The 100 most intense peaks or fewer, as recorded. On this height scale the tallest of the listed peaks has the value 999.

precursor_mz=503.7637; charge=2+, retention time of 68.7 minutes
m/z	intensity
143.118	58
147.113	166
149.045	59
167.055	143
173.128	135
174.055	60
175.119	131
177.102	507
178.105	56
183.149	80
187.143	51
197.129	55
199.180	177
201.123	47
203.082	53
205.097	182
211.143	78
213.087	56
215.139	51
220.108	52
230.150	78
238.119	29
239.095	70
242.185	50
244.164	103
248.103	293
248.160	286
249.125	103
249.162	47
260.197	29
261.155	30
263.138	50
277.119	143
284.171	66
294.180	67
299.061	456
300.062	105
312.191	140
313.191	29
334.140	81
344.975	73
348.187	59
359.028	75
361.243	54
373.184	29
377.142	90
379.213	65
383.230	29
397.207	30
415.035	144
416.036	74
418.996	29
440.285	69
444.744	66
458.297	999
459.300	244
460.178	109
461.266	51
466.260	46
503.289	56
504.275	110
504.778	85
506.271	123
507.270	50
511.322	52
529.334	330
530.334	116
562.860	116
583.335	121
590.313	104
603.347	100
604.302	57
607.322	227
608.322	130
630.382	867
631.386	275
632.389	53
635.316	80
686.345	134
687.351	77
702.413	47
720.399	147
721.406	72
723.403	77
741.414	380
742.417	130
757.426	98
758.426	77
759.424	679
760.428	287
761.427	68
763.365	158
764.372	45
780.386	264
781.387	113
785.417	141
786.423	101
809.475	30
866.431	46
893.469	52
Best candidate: (carb)-GFETAPLTK - 99%
PTMs: carbamylation on the N-terminus | Calculated mass: 1005.5131 Da | Error: -0.3 ppm | Bonds covered: 7 of 8 | Source protein: Rho guanine nucleotide exchange factor 6 (ARHGEF6, Q15052) | Protein positions: 231-239
Peak assignments: 147.113 = y1, 183.149 = internal-PL-CO, 187.143 = internal-LT-CO, 197.129 = internal-LT-H2O, 211.143 = internal-PL, 215.139 = internal-LT, 220.108 = a2, 230.150 = y2-H2O, 248.103 = b2, 248.160 = y2, 249.125 = internal-FE-CO, 249.162 = y2 isotope, 277.119 = internal-FE, 294.180 = internal-PLT-H2O, 312.191 = internal-PLT, 313.191 = internal-PLT isotope, 361.243 = y3, 377.142 = b3, 383.230 = internal-TAPL, 440.285 = y4-H2O, 444.744 = y8-H2O++, 458.297 = y4, 459.300 = y4 isotope, 460.178 = b4-H2O, 511.322 = y5-H2O, 529.334 = y5, 530.334 = y5 isotope, 630.382 = y6, 631.386 = y6 isotope, 632.389 = y6 2nd isotope, 741.414 = y7-H2O, 742.417 = y7-H2O isotope, 759.424 = y7, 760.428 = y7 isotope, 761.427 = y7 2nd isotope

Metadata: The biological source of the sample is Homo sapiens. Experimental condition: strain: NB4; material: cells; medium: RPMI-1640; method: label-free nanoLC-MS/MS, Q Exactive, Top10 HCD. Proteins were cut into peptides with trypsin. Which fragmentation method? HCD.